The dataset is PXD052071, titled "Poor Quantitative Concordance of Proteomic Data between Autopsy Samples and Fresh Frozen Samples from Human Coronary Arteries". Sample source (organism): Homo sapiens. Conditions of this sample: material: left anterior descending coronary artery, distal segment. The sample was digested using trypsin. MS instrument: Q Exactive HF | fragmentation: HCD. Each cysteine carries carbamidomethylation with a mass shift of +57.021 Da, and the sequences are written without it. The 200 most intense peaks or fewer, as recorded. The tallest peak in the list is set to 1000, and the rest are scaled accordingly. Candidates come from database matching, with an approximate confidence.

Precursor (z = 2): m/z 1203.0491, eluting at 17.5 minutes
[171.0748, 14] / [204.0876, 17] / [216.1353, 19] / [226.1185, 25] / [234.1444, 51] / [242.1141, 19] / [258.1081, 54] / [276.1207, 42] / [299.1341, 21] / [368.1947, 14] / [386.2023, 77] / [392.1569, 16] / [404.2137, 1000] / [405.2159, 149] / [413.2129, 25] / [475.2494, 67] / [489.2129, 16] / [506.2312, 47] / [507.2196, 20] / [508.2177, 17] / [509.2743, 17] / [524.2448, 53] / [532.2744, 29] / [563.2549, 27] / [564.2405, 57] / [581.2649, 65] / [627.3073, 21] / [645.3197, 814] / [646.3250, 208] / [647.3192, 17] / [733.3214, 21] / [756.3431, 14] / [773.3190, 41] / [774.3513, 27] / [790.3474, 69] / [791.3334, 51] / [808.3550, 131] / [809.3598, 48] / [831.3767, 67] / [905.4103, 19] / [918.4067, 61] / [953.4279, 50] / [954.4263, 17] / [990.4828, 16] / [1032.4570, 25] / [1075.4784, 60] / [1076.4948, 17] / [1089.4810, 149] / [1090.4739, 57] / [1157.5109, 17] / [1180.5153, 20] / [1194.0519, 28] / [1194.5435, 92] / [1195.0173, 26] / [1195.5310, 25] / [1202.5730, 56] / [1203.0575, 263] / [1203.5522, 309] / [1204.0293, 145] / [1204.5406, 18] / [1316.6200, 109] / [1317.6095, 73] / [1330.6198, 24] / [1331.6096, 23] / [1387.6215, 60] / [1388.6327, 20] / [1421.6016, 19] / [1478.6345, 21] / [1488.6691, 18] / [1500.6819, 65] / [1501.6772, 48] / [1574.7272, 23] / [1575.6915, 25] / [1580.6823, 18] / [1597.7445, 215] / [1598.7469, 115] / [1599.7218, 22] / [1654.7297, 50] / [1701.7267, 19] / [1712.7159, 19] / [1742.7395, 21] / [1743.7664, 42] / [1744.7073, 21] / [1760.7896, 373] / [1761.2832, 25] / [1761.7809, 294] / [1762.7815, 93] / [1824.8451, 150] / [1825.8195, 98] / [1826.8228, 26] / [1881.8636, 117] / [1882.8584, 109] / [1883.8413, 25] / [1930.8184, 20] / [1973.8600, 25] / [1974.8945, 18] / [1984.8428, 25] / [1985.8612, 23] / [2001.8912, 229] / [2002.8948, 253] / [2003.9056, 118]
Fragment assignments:
  234.1444 y2
  404.2137 y4
  475.2494 y5
  532.2744 y6
  645.3197 y7
  774.3513 y8
  831.3767 y9
  918.4067 y10
  1032.4570 y11
  1089.4810 y12
  1330.6198 y14
  1387.6215 y15
  1500.6819 y16
  1597.7445 y17
  1824.8451 y20
  1881.8636 y21
  242.1141 b3
  299.1341 b4
  524.2448 b6
  581.2649 b7
  808.3550 b10
  905.4103 b11
  1075.4784 b13
  1316.6200 b15
  1574.7272 b18
  1760.7896 b20
  1930.8184 b22
  2001.8912 b23
  216.1353 y2-H2O
  386.2023 y4-H2O
  627.3073 y7-H2O
  756.3431 y8-H2O
  506.2312 b6-H2O
  507.2196 b6-NH3
  563.2549 b7-H2O
  564.2405 b7-NH3
  733.3214 b9-H2O
  790.3474 b10-H2O
  791.3334 b10-NH3
  1743.7664 b20-NH3
  1984.8428 b23-NH3
  1194.0519 p-H2O^2
  1194.5435 p-NH3^2
  1203.0575 p^2
  171.0748 int GP(ox)
  226.1185 int PQ
  258.1081 int P(ox)GS
  413.2129 int P(ox)KGN
  509.2743 int PP(ox)GP(ox)K
  405.2159 y4 isotope
  646.3250 y7 isotope
  809.3598 b10 isotope
  1203.5522 p^2 isotope
  1388.6327 y15 isotope
  1501.6772 y16 isotope
  1598.7469 y17 isotope
  1761.7809 b20 isotope
  1762.7815 b20 2nd isotope
  1882.8584 y21 isotope
  1985.8612 b23-NH3 isotope
  2002.8948 b23 isotope
  2003.9056 b23 2nd isotope
Sequence: GPSGPQGP(ox)GGPP(ox)GP(ox)KGNSGEP(ox)GAP(ox)GSK
Match probability: 75%
Alternatives: n/a
Measured neutral mass: 2404.084 Da